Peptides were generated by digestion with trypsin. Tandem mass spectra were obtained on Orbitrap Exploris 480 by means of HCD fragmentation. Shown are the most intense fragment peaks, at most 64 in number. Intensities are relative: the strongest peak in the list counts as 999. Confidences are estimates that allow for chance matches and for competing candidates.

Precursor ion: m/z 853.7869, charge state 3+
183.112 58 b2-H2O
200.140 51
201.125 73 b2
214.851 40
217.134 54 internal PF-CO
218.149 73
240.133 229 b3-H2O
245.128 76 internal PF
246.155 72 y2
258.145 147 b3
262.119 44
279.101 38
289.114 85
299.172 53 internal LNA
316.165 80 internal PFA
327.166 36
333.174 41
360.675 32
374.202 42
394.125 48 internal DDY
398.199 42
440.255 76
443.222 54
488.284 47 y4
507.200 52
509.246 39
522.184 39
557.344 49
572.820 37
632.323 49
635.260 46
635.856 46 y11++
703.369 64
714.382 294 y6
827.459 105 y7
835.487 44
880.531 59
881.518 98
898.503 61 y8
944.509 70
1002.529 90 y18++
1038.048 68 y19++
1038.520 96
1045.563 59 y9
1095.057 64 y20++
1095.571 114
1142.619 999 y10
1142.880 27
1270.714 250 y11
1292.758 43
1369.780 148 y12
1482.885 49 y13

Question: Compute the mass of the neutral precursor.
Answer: 2558.339 Da, i.e. (m/z − 1.00728) × 3.

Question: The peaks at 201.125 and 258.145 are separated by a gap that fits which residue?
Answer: Gap: 57.020 | Match: glycine (G) | Residue mass: 57.021

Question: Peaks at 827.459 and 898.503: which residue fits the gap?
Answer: Difference 71.044, in line with alanine (A) (residue mass 71.037).

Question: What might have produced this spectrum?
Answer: LSGLNAGADDYLVKPFALPELEAR [99%]

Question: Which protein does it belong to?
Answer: Two component transcriptional regulator, winged helix family (phhR, Q1LHG9), residues 88 to 111.

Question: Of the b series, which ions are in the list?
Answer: b2 and b3.